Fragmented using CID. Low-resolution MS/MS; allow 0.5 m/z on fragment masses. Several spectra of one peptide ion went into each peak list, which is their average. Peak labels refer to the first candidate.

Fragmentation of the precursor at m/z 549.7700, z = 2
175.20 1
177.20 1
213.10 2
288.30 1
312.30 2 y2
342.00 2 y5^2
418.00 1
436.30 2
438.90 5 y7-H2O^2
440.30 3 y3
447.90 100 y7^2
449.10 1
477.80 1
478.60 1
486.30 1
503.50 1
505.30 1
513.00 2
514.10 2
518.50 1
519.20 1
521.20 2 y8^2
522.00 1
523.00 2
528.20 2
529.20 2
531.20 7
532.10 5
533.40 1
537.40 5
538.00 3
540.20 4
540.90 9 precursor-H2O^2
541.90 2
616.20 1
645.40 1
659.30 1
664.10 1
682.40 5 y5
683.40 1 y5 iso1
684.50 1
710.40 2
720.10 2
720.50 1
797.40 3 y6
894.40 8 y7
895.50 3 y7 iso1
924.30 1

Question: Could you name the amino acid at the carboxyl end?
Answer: R, that is, arginine.

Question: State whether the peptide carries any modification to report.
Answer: No modification to report.

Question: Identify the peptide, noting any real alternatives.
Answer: GFPDELQHR
How sure: confident, 99%

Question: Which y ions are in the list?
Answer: y2, y3, y5, y6, y7 and y8.

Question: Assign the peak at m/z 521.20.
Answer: At m/z 521.20 the ion is y8^2, which denotes the last 8 residues (FPDELQHR), charge 2+.

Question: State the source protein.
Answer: Probable proline dehydrogenase, mitochondrial (SPCC70.03c, O74524), residues 46 to 54.

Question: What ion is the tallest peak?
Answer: m/z 447.90 is labelled y7^2, which refers to the last 7 residues (PDELQHR), charge 2+.